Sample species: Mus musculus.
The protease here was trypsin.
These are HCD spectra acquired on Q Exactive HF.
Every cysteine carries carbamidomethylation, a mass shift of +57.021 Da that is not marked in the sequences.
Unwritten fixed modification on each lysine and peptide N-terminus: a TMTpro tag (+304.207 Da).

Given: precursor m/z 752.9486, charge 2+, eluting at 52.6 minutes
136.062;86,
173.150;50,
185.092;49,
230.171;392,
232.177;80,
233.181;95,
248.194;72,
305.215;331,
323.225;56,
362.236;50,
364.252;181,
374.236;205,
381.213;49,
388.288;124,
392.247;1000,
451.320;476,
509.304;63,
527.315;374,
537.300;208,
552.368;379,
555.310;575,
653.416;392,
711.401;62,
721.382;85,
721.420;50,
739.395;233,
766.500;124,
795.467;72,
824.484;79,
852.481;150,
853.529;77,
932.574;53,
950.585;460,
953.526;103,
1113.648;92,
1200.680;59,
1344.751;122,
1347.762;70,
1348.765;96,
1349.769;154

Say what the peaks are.
451.32 -> y1; 552.37 -> y2; 653.42 -> y3; 766.50 -> y4; 853.53 -> y5; 950.59 -> y6; 1113.65 -> y7; 392.25 -> b1; 555.31 -> b2; 739.40 -> b4; 852.48 -> b5; 953.53 -> b6; 932.57 -> y6-H2O; 537.30 -> b2-H2O; 721.38 -> b4-H2O; 364.25 -> a1; 527.32 -> a2; 711.40 -> a4; 824.48 -> a5; 185.09 -> internal PS; 305.22 -> cleaved tag

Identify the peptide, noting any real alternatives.
1. SYPSLTTK	confident

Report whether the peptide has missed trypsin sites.
No missed sites.

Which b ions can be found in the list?
b1, b2, b4, b5 and b6.

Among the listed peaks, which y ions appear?
y1, y2, y3, y4, y5, y6 and y7.

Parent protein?
116 kDa U5 small nuclear ribonucleoprotein component (Eftud2, O08810), residues 612 to 619.